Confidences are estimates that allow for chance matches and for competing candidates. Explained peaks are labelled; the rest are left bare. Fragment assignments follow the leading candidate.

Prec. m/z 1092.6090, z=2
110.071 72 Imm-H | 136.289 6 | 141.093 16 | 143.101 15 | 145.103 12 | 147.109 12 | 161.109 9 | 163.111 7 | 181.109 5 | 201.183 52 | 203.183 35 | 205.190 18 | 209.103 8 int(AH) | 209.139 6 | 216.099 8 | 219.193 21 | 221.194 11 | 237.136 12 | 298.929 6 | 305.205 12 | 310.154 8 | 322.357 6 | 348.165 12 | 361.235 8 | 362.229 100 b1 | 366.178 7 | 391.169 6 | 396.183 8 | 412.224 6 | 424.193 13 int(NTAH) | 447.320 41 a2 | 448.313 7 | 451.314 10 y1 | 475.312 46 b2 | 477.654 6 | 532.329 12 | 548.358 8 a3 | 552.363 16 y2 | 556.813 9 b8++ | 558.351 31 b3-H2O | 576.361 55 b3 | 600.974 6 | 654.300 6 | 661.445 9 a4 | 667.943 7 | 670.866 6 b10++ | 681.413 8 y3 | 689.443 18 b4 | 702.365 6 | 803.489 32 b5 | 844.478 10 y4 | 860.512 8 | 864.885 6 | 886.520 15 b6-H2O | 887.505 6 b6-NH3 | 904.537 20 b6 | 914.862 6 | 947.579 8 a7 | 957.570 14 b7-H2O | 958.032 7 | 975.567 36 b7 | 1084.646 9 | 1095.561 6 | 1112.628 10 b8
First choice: [iTRAQ8plex]-GITINTAHVEYETK[iTRAQ8plex]
Reliability: 0.99
Modified residues: an iTRAQ 8-plex tag on the N-terminus and an iTRAQ 8-plex tag on K14
Chemical formula: C83[13C]14H158N24[15N]2O30
Monoisotopic mass: 2183.2048 Da
Precursor error: -0.6 ppm
Intensity explained: 59%
Source protein: Elongation factor Tu, chloroplastic (tufA, A0T0K6)
Observed mass: 2183.203 Da

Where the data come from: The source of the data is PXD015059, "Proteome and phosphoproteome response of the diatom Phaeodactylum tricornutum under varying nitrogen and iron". The sample was taken from Phaeodactylum tricornutum. The protease here was trypsin. Measured on LTQ Orbitrap Velos.